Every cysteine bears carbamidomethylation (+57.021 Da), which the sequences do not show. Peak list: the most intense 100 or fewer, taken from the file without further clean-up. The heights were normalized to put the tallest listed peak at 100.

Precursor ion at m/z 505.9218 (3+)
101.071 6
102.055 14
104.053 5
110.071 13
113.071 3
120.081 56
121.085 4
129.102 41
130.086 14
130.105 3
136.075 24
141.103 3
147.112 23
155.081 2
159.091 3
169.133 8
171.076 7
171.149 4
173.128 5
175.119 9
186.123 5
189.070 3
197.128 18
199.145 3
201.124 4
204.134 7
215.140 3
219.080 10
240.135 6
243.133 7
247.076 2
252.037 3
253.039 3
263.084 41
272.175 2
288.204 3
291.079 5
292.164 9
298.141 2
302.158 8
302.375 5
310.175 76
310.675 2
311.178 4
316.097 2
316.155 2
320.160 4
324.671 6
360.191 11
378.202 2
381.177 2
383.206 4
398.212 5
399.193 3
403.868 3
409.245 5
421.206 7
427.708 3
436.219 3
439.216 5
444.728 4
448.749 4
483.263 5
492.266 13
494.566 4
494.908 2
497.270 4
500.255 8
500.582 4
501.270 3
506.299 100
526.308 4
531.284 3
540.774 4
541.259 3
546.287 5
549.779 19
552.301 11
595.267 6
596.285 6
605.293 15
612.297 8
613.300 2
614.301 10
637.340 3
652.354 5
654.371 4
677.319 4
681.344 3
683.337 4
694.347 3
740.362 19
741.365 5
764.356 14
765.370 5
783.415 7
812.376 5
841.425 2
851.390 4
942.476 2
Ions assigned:
- 147.112: y1 +K
- 310.175: y2 +Y
- 439.216: y3 +E
- 552.301: y4 +L
- 683.337: y5 +M
- 740.362: y6 +G
- 501.270: b4
- 324.671: b5++ +F
- 129.102: y1-H2O
- 130.086: y1-NH3
- 292.164: y2-H2O
- 421.206: y3-H2O
- 851.390: y7-NH3
- 240.135: b2-H2O
- 316.155: b5-NH3++
- 302.158: int. GML
- 101.071: immonium Q
- 102.055: immonium E
- 104.053: immonium M
- 120.081: immonium F
- 136.075: immonium Y
- 121.085: immonium F isotope
- 130.105: y1-H2O isotope
- 311.178: y2 isotope
- 741.365: y6 isotope
Match: KEKDFQGMLEYK - 0.99
Calculated monoisotopic mass: 1514.7439 Da
Error: -0.2 ppm
Intensity explained: 41%

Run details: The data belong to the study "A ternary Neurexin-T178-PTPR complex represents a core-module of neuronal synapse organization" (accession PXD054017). The study covers Mus musculus and Rattus norvegicus. Proteins were cut into peptides with trypsin. Fragmented using HCD.